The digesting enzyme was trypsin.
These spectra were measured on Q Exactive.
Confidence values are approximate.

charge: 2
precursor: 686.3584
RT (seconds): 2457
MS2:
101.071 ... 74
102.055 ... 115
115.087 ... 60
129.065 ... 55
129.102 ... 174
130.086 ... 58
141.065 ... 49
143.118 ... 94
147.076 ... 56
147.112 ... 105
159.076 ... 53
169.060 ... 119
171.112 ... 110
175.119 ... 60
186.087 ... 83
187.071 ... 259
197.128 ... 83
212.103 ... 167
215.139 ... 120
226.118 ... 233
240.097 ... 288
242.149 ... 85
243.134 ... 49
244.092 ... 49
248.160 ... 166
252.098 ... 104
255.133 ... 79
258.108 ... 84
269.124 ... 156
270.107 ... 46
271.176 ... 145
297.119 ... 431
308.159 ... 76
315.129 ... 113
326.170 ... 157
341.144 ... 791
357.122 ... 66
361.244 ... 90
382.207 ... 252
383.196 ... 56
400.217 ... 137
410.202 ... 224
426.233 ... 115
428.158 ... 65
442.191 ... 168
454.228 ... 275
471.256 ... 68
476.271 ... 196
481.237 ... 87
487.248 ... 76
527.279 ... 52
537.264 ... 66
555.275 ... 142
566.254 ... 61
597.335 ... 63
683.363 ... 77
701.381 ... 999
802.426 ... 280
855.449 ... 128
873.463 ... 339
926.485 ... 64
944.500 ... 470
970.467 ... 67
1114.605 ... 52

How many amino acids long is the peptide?
Peptide length = 14 residues.

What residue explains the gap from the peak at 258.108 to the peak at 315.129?
With a residue mass of 57.021, glycine (G) matches the gap of 57.021.

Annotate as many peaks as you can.
147.112,y1 +K
248.160,y2 +T
361.244,y3 +I
476.271,y4 +D
701.381,y6 +PQ
802.426,y7 +T
873.463,y8 +A
944.500,y9 +A
1114.605,y11 +GL
187.071,b2 +EG
258.108,b3 +A
315.129,b4 +G
129.102,y1-H2O
130.086,y1-NH3
855.449,y8-H2O
926.485,y9-H2O
169.060,b2-H2O
240.097,b3-H2O
297.119,b4-H2O
410.202,b5-H2O
481.237,b6-H2O
102.055,a1
159.076,a2
129.065,int GA
143.118,int GL-CO
171.112,int GL
186.087,int GAG
197.128,int IT-H2O
215.139,int IT
226.118,int PQ
242.149,int AGL
244.092,int QD
341.144,int PQD
442.191,int TPQD
454.228,int PQDI
555.275,int PQDIT
101.071,Q immonium

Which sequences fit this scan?
EGAGLAATPQDITK (secure, 99%)

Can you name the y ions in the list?
y1, y2, y3, y4, y6, y7, y8, y9 and y11.

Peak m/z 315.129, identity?
The peak at m/z 315.129 belongs to b4, i.e. the first 4 residues (EGAG), charge 1+.

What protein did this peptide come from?
Lipoprotein (HMPREF9195_02372, A0AA87NN64, Treponema medium), residues 156 to 169.